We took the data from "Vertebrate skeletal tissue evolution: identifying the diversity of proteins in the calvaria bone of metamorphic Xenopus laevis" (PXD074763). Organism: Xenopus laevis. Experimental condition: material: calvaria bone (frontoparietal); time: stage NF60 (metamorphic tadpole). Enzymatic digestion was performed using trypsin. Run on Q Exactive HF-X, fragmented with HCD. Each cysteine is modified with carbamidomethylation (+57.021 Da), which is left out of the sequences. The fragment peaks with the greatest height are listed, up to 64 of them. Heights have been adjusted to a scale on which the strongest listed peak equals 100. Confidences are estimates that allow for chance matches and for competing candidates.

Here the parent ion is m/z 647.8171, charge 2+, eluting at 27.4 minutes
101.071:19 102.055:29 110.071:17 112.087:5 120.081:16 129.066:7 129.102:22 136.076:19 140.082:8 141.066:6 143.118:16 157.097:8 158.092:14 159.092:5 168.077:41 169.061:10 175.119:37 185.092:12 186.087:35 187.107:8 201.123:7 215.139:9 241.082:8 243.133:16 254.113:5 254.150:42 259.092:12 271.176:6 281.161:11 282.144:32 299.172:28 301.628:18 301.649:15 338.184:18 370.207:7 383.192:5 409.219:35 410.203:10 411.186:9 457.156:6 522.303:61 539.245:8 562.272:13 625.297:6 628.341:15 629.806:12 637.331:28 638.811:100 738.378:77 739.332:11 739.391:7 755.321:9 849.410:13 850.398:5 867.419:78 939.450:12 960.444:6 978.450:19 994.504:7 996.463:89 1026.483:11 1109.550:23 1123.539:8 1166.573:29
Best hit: QGIEETDIAYR [99%]
Modified residues: none
Elemental formula: C55H87N15O21
Precursor mass error: -0.3 ppm
Matched intensity: 74%
Bonds covered: 10 of 10
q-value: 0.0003
Measured neutral mass: 1293.620 Da
Order taken from the database: none
Annotation: y1 = 175.12, y2 = 338.18, y3 = 409.22, y4 = 522.30, y5 = 637.33, y6 = 738.38, y7 = 867.42, y8 = 996.46, y9 = 1109.55, y10 = 1166.57, b2 = 186.09, b3 = 299.17, y7-H2O = 849.41, y7-NH3 = 850.40, y8-H2O = 978.45, b2-H2O = 168.08, b2-NH3 = 169.06, b3-H2O = 281.16, b3-NH3 = 282.14, b4-H2O = 410.20, b4-NH3 = 411.19, b5-H2O = 539.25, b7-H2O = 755.32, b9-H2O = 939.45, a1 = 101.07, a2 = 158.09, a3 = 271.18, precursor-H2O(2+) = 638.81, IE-CO internal = 215.14, EE-H2O internal = 241.08, IE internal = 243.13, EE internal = 259.09, Imm-E = 102.06, Imm-R-NH3 = 112.09, Imm-Y = 136.08